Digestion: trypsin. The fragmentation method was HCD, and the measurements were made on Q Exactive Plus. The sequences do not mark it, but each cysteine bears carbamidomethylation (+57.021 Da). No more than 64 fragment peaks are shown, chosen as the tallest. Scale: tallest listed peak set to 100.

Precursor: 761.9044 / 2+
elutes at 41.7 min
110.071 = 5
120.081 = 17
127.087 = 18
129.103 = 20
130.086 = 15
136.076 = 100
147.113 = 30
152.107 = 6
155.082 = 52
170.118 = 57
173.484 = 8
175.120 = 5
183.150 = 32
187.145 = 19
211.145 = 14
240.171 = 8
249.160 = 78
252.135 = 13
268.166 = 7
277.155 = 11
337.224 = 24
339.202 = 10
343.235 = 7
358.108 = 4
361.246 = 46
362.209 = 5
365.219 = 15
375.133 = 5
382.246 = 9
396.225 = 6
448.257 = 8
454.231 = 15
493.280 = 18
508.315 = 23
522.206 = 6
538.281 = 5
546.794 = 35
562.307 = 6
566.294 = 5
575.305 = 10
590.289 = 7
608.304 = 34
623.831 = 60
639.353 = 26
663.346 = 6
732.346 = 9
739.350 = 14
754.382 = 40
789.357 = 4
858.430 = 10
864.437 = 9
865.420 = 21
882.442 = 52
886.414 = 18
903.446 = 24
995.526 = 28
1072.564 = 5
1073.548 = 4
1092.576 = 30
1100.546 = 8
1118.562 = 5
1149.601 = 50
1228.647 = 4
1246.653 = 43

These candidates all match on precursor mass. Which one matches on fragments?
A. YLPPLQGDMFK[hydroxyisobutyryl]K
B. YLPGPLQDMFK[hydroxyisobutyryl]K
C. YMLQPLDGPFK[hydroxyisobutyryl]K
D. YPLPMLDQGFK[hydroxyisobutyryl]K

B - YLPGPLQDMFK[hydroxyisobutyryl]K.

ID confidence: fairly high, 90%
Ions assigned:
- imm(Y), 136.076
- a2, 249.160
- y10^2+, 623.831
- int PG, 155.082
- y6, 882.442
- y9, 1149.601
- y2, 361.246
- y10, 1246.653
- y5, 754.382
- y8^2+, 546.794
- int PGPLQD, 608.304
- int LP-CO, 183.150
- y1, 147.113
- y8, 1092.576
- y7, 995.526
- y4, 639.353
- y3, 508.315
- y6-NH3, 865.420
- y1-H2O, 129.103
- int PG-CO, 127.087
- int PGPLQ, 493.280
- imm(F), 120.081
- y1-NH3, 130.086
- int LPGP, 365.219
- int PLQD, 454.231
- int LP, 211.145
- int PGP, 252.135
- b2, 277.155
- int PLQ, 339.202
- y9^2+, 575.305
- int PLQDMF, 732.346
- y6-H2O, 864.437
- int LPG, 268.166
- y2-H2O, 343.235
- int QDMF, 522.206
- int GPLQ, 396.225
- int FK[hydroxyisobutyryl], 362.209
- int QDM, 375.133
- y8-NH3^2+, 538.281
- y9-H2O^2+, 566.294
- y10-H2O, 1228.647